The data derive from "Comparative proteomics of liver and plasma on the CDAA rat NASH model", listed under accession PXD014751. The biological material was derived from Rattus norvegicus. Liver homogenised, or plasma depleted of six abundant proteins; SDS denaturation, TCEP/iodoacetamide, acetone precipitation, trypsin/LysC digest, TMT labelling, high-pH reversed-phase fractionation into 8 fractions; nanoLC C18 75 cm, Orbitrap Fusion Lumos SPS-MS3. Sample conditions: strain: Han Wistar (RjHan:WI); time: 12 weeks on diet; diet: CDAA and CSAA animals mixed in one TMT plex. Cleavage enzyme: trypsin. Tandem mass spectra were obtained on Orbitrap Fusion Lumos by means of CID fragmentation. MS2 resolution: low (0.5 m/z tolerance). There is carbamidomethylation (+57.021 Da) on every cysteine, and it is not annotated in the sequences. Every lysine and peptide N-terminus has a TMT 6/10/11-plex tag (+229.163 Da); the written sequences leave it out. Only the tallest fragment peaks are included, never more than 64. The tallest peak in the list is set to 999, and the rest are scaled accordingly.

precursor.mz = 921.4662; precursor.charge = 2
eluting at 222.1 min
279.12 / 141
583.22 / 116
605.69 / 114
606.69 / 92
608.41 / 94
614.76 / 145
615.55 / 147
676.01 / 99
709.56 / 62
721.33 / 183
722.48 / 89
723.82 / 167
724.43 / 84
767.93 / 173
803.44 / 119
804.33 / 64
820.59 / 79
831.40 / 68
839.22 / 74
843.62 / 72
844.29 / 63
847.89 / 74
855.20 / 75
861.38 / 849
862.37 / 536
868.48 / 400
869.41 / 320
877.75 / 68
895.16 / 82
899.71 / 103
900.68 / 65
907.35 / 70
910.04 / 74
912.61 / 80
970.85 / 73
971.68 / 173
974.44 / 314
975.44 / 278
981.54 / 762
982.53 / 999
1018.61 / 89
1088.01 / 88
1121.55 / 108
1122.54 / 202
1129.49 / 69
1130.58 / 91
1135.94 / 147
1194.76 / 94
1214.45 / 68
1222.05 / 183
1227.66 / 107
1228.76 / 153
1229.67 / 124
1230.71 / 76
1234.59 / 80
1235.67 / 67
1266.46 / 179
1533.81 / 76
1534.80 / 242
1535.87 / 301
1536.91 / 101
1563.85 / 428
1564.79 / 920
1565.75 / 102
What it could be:
1. SGAYLFLPDGQGQPY: moderate
Measured neutral mass: 1840.918 Da
Ion assignments: y(2) = 279.12, b(4) = 608.41, b(5) = 721.33, b(5) 13C = 722.48, y(8)-NH3 = 844.29, y(8) = 861.38, y(8) 13C = 862.37, b(6) = 868.48, precursor-H2O^2 = 912.61, y(9) = 974.44, b(7) = 981.54, y(10) = 1121.55, y(11) = 1234.59, y(11) 13C = 1235.67, b(13) = 1563.85